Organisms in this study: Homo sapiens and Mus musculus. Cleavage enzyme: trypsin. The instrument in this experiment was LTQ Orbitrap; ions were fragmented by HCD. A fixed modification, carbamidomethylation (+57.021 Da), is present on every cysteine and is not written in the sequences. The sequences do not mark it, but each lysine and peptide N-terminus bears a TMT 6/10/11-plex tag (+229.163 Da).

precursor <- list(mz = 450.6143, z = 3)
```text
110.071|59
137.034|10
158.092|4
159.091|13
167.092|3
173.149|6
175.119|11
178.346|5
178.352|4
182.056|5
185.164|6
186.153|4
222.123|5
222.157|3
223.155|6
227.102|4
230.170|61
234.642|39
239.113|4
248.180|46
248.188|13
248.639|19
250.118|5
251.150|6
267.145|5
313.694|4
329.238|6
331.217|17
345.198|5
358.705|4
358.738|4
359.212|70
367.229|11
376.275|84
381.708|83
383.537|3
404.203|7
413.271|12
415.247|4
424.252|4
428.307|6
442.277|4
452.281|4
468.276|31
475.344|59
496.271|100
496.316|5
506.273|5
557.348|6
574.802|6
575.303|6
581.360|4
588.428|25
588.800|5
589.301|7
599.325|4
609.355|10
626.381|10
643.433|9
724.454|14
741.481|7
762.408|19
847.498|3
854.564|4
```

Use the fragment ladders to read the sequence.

The precursor m/z of 450.6143 at charge 3+ translates to a neutral mass of 1348.821 Da.

In the y series, reading runs from the C-terminus and begins at water plus a proton (19.018):
y1 376.275: +357.257 = K(+229.16)
y2 475.344: +99.069 = V
y3 588.428: +113.084 = L/I
y4 741.481: +153.053 = H(+15.99)
y5 854.564: +113.083 = L/I
Gap from the last y ion to MH+: 495.26 = a gap that fits E + H, after taking off the terminal +229.16 (order open)

Here is the b series, read from the N-terminus and starting from a proton (1.007):
b1 359.212: +358.205 = E with the terminal +229.16
b2 496.271: +137.059 = H
b3 609.355: +113.084 = L/I
b4 762.408: +153.053 = H(+15.99)
Step from the final b ion to the whole peptide (MH+ - H2O): 569.41 = a gap, not read here

Peptide match EHLH[+15.9949]IVK; calc. mass 1348.823 Da. Note that the steps do not separate L from I.

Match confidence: 90%
Fragment ions: 376.275 -> y1+ | 475.344 -> y2+ | 588.428 -> y3+ | 741.481 -> y4+ | 854.564 -> y5+ | 496.316 -> y6++ | 359.212 -> b1+ | 496.271 -> b2+ | 248.639 -> b2++ | 609.355 -> b3+ | 762.408 -> b4+ | 381.708 -> b4++ | 724.454 -> y4-NH3+ | 331.217 -> a1+ | 468.276 -> a2+ | 581.360 -> a3+ | 223.155 -> int(HL-CO) | 251.150 -> int(HL) | 267.145 -> int(LH[+15.9949]) | 404.203 -> int(HLH[+15.9949]) | 110.071 -> immonium H | 230.170 -> tag ion